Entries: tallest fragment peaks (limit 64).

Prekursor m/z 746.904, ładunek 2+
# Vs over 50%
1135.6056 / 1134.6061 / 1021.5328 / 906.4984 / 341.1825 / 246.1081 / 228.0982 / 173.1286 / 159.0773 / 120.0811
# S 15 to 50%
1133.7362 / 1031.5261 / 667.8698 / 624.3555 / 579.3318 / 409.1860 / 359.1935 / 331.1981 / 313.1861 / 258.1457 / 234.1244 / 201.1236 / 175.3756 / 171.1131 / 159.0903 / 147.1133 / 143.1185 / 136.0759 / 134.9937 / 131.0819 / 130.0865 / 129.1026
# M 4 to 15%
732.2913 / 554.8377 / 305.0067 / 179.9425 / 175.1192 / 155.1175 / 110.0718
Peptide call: SASILDDVLRFEK [secure, 99%]
PTMs: none
Chemical formula: C66H109N17O22
Calculated mass: 1491.7933 Da
Share of listed intensity explained: 76%
Backbone bonds with an ion: 7 of 12
Protein: Fibrinogen gamma chain (fgg, A0A1S3RF10)
Neutral mass: 1491.793 Da
Fragment ions: 147.1133 y1, 579.3318 y4, 906.4984 y7, 1021.5328 y8, 1134.6061 y9, 624.3555 y10^2, 667.8698 y11^2, 159.0773 b2, 246.1081 b3, 359.1935 b4, 129.1026 y1-H2O, 130.0865 y1-NH3, 258.1457 y2-H2O, 228.0982 b3-H2O, 341.1825 b4-H2O, 131.0819 a2, 331.1981 a4, 173.1286 int(SI-CO), 201.1236 int(SI), 120.0811 Imm-F, 1135.6056 y9 13C

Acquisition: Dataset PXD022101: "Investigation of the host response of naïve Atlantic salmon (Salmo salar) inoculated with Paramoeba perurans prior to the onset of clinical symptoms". The sample is from Salmo salar. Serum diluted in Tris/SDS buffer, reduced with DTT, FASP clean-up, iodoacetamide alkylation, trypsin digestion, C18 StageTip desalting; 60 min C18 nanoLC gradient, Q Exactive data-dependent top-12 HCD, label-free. The sample: material: blood serum. Proteolysis: trypsin. Note that the data were acquired on Q Exactive with HCD fragmentation.